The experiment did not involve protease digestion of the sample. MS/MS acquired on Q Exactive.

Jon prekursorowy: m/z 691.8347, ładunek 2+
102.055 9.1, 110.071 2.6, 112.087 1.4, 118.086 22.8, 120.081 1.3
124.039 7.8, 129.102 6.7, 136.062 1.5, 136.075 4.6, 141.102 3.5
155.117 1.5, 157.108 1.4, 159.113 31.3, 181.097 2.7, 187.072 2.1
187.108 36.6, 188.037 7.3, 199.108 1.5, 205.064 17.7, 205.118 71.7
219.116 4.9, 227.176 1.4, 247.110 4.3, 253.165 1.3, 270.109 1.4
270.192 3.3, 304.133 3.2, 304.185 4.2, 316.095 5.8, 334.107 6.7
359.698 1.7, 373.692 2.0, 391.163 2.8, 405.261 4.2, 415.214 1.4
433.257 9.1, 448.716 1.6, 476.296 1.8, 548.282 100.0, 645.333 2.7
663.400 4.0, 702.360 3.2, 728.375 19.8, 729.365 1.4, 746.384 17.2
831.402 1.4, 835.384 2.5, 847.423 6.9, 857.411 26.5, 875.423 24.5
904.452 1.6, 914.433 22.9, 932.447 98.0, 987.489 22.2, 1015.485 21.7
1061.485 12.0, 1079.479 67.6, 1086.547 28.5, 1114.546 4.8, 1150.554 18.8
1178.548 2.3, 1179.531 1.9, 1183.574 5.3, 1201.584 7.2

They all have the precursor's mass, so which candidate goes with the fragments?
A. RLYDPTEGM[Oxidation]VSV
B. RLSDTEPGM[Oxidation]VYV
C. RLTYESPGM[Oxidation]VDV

A - RLYDPTEGM[Oxidation]VSV. b and y ions matched in the spectrum: 14 for A, 2 for B and 5 for C.

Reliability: confident
Fragment annotation:
y1 118.086
y2 205.118
y3 304.185
y8 835.384
b2 270.192
b3 433.257
b4 548.282
b5 645.333
b6 746.384
b6 2+ 373.692
b7 875.423
b8 932.447
b9 1079.479
b10 1178.548
y2-H2O 187.108
b2-NH3 253.165
b6-H2O 728.375
b7-H2O 857.411
b8-H2O 914.433
b9-CH4SO 1015.485
b10-CH4SO 1114.546
b11-CH4SO 1201.584
a3 405.261
a7 847.423
a8 904.452
a10 1150.554
int. PT-H2O 181.097
int. EG 187.072
int. PT 199.108
int. GM[Oxidation] 205.064
int. M[Oxidation]V-CO 219.116
int. M[Oxidation]V 247.110
int. GM[Oxidation]V 304.133
int. EGM[Oxidation]-H2O 316.095
int. EGM[Oxidation] 334.107
int. GM[Oxidation]VS 391.163
immonium E 102.055
immonium R-NH3 112.087
immonium Y 136.075